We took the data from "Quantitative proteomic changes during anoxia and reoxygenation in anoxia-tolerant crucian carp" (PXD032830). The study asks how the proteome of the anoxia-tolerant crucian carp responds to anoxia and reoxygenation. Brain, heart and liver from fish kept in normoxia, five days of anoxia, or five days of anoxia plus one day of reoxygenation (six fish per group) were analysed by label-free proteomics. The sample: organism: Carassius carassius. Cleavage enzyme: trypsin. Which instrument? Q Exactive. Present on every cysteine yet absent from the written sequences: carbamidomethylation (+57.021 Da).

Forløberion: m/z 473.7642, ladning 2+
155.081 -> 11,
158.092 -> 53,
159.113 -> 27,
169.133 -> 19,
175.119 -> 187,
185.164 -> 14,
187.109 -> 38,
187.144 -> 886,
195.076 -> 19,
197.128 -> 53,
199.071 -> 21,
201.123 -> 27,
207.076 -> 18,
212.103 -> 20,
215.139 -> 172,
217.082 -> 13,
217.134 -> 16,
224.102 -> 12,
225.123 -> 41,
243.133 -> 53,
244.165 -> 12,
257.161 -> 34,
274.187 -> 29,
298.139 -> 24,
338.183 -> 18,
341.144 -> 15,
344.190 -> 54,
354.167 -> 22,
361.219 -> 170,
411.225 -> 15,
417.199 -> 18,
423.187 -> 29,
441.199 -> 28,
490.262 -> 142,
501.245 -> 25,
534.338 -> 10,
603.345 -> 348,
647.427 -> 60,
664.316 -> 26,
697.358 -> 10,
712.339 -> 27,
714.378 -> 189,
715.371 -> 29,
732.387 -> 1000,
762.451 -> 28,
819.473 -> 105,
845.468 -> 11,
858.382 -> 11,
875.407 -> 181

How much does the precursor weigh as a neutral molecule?
Neutral mass: 945.514 Da; formula: (m/z − 1.00728) × 2.

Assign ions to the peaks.
175.119  y1
274.187  y2
361.219  y3
490.262  y4
603.345  y5
732.387  y6
845.468  y7
215.139  b2
158.092  y1-NH3
257.161  y2-NH3
344.190  y3-NH3
714.378  y6-H2O
197.128  b2-H2O
187.144  a2
159.113  SV-CO internal
187.109  SV internal
199.071  ES-H2O internal
217.082  ES internal
225.123  IE-H2O internal
243.133  IE internal

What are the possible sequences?
TIELESVR
Conf.: 0.99